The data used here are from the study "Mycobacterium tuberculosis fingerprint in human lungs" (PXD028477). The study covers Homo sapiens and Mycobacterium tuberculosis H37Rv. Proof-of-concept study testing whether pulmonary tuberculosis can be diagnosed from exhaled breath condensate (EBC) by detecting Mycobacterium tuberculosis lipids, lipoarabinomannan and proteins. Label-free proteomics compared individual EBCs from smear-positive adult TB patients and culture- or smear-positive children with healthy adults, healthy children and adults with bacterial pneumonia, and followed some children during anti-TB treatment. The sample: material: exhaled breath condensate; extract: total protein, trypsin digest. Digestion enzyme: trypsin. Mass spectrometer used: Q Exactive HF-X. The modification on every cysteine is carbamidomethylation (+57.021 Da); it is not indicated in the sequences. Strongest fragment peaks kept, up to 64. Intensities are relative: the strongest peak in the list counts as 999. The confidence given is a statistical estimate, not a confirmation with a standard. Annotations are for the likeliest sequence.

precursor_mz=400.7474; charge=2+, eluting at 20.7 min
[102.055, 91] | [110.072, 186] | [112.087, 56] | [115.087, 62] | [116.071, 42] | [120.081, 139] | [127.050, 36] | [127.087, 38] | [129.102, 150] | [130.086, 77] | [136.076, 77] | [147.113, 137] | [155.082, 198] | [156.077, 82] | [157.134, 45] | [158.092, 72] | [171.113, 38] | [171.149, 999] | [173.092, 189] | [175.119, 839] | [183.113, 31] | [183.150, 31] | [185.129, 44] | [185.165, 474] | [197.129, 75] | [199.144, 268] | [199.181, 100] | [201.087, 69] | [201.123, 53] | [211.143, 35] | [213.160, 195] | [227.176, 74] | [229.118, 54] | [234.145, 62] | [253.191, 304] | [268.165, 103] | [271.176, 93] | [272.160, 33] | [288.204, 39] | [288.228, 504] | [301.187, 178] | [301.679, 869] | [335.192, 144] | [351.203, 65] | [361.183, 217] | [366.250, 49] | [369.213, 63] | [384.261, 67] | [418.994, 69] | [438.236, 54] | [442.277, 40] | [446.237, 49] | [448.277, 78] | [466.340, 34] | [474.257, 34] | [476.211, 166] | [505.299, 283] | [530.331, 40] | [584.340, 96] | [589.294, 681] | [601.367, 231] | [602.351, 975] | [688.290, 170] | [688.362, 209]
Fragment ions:
ion	m/z
y1-H2O+	129.10
y1-NH3+	130.09
y1+	147.11
a2+	171.15
b2+	199.14
y2+	234.15
PGL internal	268.17
GLT internal	272.16
y6++	301.68
y3+	335.19
PGLT internal	369.21
y4+	448.28
y5+	505.30
y6-H2O+	584.34
y6+	602.35
Likeliest peptide: VVPGLTSK
Probability: 99%
Other possibilities: none
Modified residues: none; Elemental formula: C36H65N9O11; Monoisotopic mass: 799.4804 Da; Precursor mass error: -0.1 ppm; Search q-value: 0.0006; Protein: Probable short-chain type dehydrogenase/reductase (Rv2509, I6Y9I3); Protein positions: 233-240; Protein's organism: Mycobacterium tuberculosis; Observed mass: 799.480 Da; Residues the ladder does not order: none